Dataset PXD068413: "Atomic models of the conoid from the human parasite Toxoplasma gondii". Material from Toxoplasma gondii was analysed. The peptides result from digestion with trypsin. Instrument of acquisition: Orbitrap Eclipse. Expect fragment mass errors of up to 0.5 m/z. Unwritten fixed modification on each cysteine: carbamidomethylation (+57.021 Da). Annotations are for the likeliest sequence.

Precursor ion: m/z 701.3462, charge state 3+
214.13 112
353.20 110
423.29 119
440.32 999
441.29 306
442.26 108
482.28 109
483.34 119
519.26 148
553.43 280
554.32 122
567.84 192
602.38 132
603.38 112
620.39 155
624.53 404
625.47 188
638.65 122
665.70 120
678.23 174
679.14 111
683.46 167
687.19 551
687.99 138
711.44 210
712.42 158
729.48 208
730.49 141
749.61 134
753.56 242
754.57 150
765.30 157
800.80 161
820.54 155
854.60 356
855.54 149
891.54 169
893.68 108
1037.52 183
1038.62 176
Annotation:
214.13,a2
353.20,b3-NH3
423.29,b4-H2O
519.26,b10++
602.38,y6-H2O
620.39,y6
753.56,y16++
891.54,y9
1037.52,b10
Top hit: QLQARSQPAGSSVDGETAGSR, probability 0.90
Elemental formula: C83H140N30O34
Mass error: +0.9 ppm
Cleavages seen: 4 of 20
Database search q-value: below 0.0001
From protein: Uncharacterized protein (TGME49_282040, S8F6P5)
Location: 284-304
Protein's organism: Toxoplasma gondii
Observed mass: 2101.017 Da
Order not shown by the fragments: Q1-R5, S6-G10, V13-G15, E16-R21